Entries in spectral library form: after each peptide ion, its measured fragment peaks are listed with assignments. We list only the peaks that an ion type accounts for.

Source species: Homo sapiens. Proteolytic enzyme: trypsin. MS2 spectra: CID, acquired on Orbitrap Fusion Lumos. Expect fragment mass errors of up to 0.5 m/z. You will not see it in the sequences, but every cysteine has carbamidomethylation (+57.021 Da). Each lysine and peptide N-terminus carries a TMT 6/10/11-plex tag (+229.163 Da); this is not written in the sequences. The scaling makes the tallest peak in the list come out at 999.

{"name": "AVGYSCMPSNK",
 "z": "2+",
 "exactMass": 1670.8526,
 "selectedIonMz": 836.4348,
 "ions": {"273.17": [68, "a1+"], "301.23": [203, "b1+"], "372.28": [71, "a2+"], "376.25": [111, "y1+"], "400.30": [228, "b2+"], "457.30": [186, "b3+"], "490.31": [77, "y2+"], "577.36": [58, "y3+"], "592.38": [124, "a4+"], "620.39": [363, "b4+"], "656.40": [33, "y4-H2O+"], "674.41": [999, "y4+"], "675.37": [78, "y4+ 13C"], "707.45": [175, "b5+"], "805.49": [229, "y5+"], "827.64": [268, "parent-H2O++"], "839.39": [33, "a6+"], "849.43": [57, "b6-H2O+"], "867.42": [283, "b6+"], "948.47": [29, "y6-NH3+"], "965.48": [223, "y6+"], "970.49": [103, "a7+"], "998.47": [589, "b7+"], "1052.54": [453, "y7+"], "1053.50": [32, "y7+ 13C"], "1182.48": [72, "b9+"], "1215.57": [174, "y8+"], "1272.55": [652, "y9+"], "1273.58": [45, "y9+ 13C"], "1296.59": [144, "b10+"], "1297.57": [85, "b10+ 13C"], "1371.63": [353, "y10+"]}}
Estimated probability: 99%